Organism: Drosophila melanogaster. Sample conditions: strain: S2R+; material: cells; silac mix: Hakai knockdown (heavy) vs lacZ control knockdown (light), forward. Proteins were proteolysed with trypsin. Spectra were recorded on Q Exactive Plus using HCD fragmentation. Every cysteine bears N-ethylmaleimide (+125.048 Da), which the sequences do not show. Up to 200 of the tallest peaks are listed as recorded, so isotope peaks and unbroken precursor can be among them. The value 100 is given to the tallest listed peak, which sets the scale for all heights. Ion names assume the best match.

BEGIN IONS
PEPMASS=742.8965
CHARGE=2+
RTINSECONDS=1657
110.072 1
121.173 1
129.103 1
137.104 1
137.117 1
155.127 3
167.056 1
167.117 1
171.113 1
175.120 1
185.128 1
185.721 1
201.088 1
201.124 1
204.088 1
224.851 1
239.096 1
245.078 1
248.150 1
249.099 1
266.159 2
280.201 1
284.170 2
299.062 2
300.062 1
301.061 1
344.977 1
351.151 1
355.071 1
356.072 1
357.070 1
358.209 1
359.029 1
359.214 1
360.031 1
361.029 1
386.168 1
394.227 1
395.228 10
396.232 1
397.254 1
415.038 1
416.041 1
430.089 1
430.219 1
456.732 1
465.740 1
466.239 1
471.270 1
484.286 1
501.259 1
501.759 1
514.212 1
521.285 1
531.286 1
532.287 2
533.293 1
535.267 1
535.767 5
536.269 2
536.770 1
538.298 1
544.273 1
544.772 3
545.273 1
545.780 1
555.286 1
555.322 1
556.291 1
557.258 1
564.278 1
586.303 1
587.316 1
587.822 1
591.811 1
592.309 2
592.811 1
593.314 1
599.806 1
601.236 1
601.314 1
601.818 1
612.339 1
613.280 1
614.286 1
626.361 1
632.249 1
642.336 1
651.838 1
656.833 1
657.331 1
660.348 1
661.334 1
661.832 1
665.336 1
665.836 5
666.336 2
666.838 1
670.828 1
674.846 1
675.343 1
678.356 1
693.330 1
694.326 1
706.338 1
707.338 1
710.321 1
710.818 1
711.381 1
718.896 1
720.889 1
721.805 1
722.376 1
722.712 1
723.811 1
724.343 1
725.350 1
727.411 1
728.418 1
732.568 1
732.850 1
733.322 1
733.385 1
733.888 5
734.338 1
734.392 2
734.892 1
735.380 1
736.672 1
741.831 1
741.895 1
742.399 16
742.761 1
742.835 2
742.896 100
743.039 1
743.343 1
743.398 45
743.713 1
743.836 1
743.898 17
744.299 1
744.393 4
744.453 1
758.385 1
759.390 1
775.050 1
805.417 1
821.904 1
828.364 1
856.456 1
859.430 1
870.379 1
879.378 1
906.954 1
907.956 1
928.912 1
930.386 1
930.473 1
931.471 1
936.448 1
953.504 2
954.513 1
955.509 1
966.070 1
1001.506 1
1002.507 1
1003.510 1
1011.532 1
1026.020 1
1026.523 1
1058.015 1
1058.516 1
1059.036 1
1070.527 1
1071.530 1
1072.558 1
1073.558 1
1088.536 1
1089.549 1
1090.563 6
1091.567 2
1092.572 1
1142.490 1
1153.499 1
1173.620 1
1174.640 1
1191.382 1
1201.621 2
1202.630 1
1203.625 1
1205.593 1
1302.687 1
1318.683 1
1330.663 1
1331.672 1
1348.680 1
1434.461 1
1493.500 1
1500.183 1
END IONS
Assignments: y1 +K[Label:13C(6)15N(2)] (155.127), y2 +E (284.170), y3 +I (397.254), y4 +S (484.286), y5 +A (555.322), y6 +A (626.361), y7 +T (727.411), y8 +E (856.456), y9 +P (953.504), y10 +H (1090.563), y11 +D (1205.593), y12 +I (1318.683), b2 +R[Label:13C(6)15N(4)]I (280.201), b3 +D (395.228), b4 +H (532.287), b6 +PE (758.385), b7 +T (859.430), b7^2+ (430.219), b8 +A (930.473), b8^2+ (465.740), b9 +A (1001.506), b9^2+ (501.259), b10 +S (1088.536), b10^2+ (544.772), b11 +I (1201.621), b11^2+ (601.314), b12 +E (1330.663), b12^2+ (665.836), y1-H2O (137.117), y2-H2O (266.159), y5-NH3 (538.298), y10-H2O (1072.558), b8-H2O^2+ (456.732), b10-H2O (1070.527), b10-H2O^2+ (535.767), b11-H2O^2+ (592.309), b12-H2O^2+ (656.833), a11 (1173.620), prec-H2O^2+ (733.888), prec^2+ (742.896), internal SI (201.124), internal PETAAS (557.258), imm(H) (110.072), b3 isotope (396.232), b8^2+ isotope (466.239), b9^2+ isotope (501.759), b4 isotope (533.293), b10-H2O^2+ isotope (536.269), b10-H2O^2+ 2nd isotope (536.770), b10^2+ isotope (545.273), b10^2+ 2nd isotope (545.780), b11-H2O^2+ isotope (592.811), b11-H2O^2+ 2nd isotope (593.314), b11^2+ isotope (601.818), b12-H2O^2+ isotope (657.331), b12^2+ isotope (666.336), b12^2+ 2nd isotope (666.838), y7 isotope (728.418), prec-H2O^2+ isotope (734.392), prec-H2O^2+ 2nd isotope (734.892), prec^2+ isotope (743.398), prec^2+ 2nd isotope (743.898), b6 isotope (759.390), b8 isotope (931.471), y9 isotope (954.513), y9 2nd isotope (955.509), b9 isotope (1002.507), b9 2nd isotope (1003.510), b10-H2O isotope (1071.530), y10-H2O isotope (1073.558), y10 isotope (1091.567), y10 2nd isotope (1092.572), b11 isotope (1202.630), b11 2nd isotope (1203.625), b12 isotope (1331.672)
Best match: R[Label:13C(6)15N(4)]IDHPETAASIEK[Label:13C(6)15N(2)]
Chance of being right: 99%
Chemical formula: C50[13C]12H103N13[15N]6O22; Calculated monoisotopic mass: 1483.7750 Da; Precursor error: +2.3 ppm; Backbone bonds with an ion: 12 of 12; From protein: Zinc finger protein ZPR1 (Zpr1, Q9W379); Residues: 157-169; Organism: Drosophila melanogaster; Measured neutral mass: 1483.778 Da